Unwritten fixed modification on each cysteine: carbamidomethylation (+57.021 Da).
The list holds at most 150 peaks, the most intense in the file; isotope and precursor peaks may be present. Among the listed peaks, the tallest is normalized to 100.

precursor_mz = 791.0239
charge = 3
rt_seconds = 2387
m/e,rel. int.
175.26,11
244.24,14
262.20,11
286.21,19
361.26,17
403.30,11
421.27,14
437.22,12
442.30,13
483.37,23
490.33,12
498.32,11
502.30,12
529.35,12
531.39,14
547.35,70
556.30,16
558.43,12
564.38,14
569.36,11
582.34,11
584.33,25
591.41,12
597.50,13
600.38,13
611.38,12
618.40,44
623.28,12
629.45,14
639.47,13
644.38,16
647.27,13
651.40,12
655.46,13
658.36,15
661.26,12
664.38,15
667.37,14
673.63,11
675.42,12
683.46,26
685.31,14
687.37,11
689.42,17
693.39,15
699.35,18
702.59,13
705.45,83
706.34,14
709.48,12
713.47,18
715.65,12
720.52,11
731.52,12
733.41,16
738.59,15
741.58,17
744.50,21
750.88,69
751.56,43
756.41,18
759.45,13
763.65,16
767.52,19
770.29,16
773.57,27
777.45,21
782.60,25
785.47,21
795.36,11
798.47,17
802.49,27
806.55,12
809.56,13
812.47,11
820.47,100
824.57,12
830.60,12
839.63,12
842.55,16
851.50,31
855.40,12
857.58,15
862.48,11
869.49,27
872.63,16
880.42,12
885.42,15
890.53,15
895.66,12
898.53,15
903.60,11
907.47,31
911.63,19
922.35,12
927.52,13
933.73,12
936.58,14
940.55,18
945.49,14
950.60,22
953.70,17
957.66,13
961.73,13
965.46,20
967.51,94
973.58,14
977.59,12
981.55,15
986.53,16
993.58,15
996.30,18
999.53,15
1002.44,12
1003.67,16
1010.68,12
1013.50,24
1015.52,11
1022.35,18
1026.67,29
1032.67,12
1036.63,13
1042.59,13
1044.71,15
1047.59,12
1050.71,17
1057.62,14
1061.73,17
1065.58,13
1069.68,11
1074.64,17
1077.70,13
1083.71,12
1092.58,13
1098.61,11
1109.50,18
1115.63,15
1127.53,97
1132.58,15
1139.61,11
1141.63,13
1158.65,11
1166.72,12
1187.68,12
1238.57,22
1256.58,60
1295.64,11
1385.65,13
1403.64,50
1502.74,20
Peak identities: [(175.26, "y1"), (262.20, "y2"), (361.26, "y3"), (490.33, "y4"), (547.35, "y5"), (618.40, "y6"), (705.45, "y7"), (820.47, "y8"), (967.51, "y9"), (1127.53, "y10"), (564.38, "y10²⁺"), (1256.58, "y11"), (1403.64, "y12"), (702.59, "y12²⁺"), (1502.74, "y13"), (751.56, "y13²⁺"), (880.42, "y16²⁺"), (286.21, "b3"), (713.47, "b6"), (869.49, "b8"), (1115.63, "b10"), (558.43, "b10²⁺"), (244.24, "y2-H2O"), (529.35, "y5-H2O"), (600.38, "y6-H2O"), (687.37, "y7-H2O"), (851.50, "b8-H2O"), (706.34, "y7+i")]
Top hit: GLDYYTGVVFECFDSAGEVSR, probability 99%
Modified residues: only the fixed ones | Theoretical neutral mass: 2370.0474 Da | Share of listed intensity explained: 33% | Bonds covered: 16 of 20 | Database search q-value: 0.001 | Observed mass: 2370.050 Da

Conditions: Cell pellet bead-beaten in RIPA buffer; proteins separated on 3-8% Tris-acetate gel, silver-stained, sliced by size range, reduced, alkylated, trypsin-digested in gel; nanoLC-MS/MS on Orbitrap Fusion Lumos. Sample conditions: run type: fraction series; organism: Candidatus Nanohaloarchaeum antarcticus with Halorubrum lacusprofundi (enrichment co-culture); material: cells (whole cell protein extract); extract: SDS-PAGE gel slice, in-gel trypsin digest; fraction: gel slice 52-95 kDa. Proteins were digested with trypsin. Spectrometer: Orbitrap Fusion Lumos. MS2 resolution: low (0.5 m/z tolerance).